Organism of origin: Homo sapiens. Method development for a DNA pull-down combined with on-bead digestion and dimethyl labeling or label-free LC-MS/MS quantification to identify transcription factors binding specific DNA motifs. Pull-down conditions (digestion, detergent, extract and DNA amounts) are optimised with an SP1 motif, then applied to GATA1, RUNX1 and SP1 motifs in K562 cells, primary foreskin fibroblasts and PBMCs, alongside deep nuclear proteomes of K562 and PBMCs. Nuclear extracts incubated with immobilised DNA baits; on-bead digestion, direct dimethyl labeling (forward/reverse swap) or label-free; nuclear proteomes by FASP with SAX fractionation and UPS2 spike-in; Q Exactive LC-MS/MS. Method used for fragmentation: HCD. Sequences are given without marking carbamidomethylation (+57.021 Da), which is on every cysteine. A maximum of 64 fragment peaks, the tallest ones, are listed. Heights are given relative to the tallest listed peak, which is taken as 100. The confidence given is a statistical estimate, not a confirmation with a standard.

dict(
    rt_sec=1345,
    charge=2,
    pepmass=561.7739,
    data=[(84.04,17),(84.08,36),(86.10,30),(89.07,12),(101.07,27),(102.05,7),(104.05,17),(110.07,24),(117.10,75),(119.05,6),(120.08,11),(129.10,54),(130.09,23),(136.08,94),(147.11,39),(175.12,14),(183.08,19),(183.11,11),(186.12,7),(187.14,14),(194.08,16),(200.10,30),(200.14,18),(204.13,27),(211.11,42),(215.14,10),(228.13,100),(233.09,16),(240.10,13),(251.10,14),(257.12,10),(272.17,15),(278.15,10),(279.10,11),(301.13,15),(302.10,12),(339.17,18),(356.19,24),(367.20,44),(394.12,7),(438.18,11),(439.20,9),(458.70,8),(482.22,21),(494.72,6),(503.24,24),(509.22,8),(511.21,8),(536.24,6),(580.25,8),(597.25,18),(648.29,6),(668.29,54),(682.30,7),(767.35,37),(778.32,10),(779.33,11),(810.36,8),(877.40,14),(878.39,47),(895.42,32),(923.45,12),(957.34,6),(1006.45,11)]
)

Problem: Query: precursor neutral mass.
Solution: 1121.533 Da. Working: subtract the proton mass 1.00728 from the m/z, then multiply by 2.

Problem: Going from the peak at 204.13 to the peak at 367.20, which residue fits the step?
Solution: Observed difference: 163.07. Matching residue: tyrosine (Y). Residue mass: 163.06.

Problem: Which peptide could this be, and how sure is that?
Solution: {"VQQVADDYGK": 0.99}

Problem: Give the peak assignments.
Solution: [(84.04, "Imm-Q-NH3"), (84.08, "Imm-K-NH3"), (101.07, "Imm-Q"), (129.10, "y(1)-H2O"), (130.09, "y(1)-NH3"), (136.08, "Imm-Y"), (147.11, "y(1)"), (186.12, "y(2)-H2O"), (200.14, "a(2)"), (204.13, "y(2)"), (211.11, "b(2)-NH3"), (228.13, "b(2)"), (251.10, "internal-DY-CO"), (257.12, "internal-QQ"), (279.10, "internal-DY"), (302.10, "internal-ADD"), (339.17, "b(3)-NH3"), (356.19, "b(3)"), (367.20, "y(3)"), (394.12, "internal-DDY"), (439.20, "y(8)-H2O²⁺"), (482.22, "y(4)"), (503.24, "y(9)-H2O²⁺"), (597.25, "y(5)"), (668.29, "y(6)"), (767.35, "y(7)"), (877.40, "y(8)-H2O"), (878.39, "y(8)-NH3"), (895.42, "y(8)"), (1006.45, "y(9)-NH3")]

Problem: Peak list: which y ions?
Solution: y1, y2, y3, y4, y5, y6, y7 and y8.

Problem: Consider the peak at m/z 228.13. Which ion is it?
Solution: At m/z 228.13 the ion is b(2), which denotes the first 2 residues (VQ), charge 1+.

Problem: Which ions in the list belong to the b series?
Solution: b2 and b3.

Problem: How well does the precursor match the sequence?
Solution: By calculation the m/z is 561.7749, which means an error of -1.8 ppm.